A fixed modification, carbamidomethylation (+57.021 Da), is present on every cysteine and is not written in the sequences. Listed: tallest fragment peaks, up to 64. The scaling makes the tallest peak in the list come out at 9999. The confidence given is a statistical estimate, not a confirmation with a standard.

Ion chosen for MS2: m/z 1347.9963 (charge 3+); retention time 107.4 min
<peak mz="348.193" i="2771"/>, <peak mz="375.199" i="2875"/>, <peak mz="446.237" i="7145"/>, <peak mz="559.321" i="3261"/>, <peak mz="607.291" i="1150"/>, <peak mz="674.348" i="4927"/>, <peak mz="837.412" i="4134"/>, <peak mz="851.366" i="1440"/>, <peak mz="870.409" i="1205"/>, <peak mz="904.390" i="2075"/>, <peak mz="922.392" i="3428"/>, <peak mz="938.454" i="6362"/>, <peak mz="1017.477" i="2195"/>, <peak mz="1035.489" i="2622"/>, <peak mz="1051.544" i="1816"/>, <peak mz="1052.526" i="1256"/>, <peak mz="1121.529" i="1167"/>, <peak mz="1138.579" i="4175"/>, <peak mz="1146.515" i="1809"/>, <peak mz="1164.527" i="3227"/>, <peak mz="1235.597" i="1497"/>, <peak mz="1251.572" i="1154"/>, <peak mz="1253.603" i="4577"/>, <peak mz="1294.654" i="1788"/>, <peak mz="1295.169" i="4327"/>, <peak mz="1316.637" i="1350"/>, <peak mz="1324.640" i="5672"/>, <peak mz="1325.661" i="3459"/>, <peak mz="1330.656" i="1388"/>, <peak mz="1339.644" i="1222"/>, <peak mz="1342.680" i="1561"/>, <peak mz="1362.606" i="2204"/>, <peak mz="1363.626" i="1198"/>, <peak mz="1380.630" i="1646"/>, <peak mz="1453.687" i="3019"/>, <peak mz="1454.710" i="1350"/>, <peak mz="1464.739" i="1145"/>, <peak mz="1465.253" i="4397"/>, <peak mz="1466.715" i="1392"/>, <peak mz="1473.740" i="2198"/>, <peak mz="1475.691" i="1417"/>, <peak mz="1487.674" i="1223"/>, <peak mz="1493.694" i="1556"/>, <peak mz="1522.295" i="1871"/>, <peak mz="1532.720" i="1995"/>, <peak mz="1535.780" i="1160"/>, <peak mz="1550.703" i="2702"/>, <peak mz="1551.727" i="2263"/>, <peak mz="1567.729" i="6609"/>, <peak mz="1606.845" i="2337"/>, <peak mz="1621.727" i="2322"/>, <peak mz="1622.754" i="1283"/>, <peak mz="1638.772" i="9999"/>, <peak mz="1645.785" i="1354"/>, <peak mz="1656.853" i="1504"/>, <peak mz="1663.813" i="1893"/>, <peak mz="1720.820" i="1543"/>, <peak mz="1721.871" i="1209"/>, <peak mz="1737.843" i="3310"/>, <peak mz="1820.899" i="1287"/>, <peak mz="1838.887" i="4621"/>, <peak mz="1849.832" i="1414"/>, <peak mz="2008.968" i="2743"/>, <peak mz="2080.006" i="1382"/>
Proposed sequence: SFIMGADEALESELGLGELAGLTVANEADSLTYDIANNK [almost certain]
Matched intensity: 73%
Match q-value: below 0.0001
From protein: Striatin (STRN, O43815)
Residues: 408-446
Neutral mass: 4040.967 Da
Labelled peaks: 348.193 -> b_3; 375.199 -> y_3; 446.237 -> y_4; 559.321 -> y_5; 607.291 -> b_6; 674.348 -> y_6; 837.412 -> y_7; 851.366 -> b_8; 904.390 -> b_9-H2O; 922.392 -> b_9; 938.454 -> y_8; 1017.477 -> b_10-H2O; 1035.489 -> b_10; 1051.544 -> y_9; 1121.529 -> y_10-NH3; 1138.579 -> y_10; 1146.515 -> b_11-H2O; 1164.527 -> b_11; 1235.597 -> y_11-H2O; 1251.572 -> b_12; 1253.603 -> y_11; 1324.640 -> y_12; 1362.606 -> b_13-H2O; 1453.687 -> y_13; 1475.691 -> b_14-H2O; 1493.694 -> b_14; 1532.720 -> b_15-H2O; 1550.703 -> b_15; 1567.729 -> y_14; 1621.727 -> y_15-NH3; 1638.772 -> y_15; 1645.785 -> b_16-H2O; 1663.813 -> b_16; 1720.820 -> b_17; 1737.843 -> y_16; 1820.899 -> y_17-H2O; 1838.887 -> y_17; 1849.832 -> b_18; 2008.968 -> y_19; 2080.006 -> y_20

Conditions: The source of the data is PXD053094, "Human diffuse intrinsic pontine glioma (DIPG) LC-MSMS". The sample is from Homo sapiens. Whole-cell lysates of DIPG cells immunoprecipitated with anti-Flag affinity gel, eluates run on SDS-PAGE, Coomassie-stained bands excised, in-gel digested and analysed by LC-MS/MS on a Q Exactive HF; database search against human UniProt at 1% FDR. The sample: material: anti-Flag immunoprecipitate from whole-cell lysate; extract: Flag affinity pull-down, SDS-PAGE gel bands. The sample was digested using trypsin. Data were collected with HCD fragmentation on Q Exactive HF.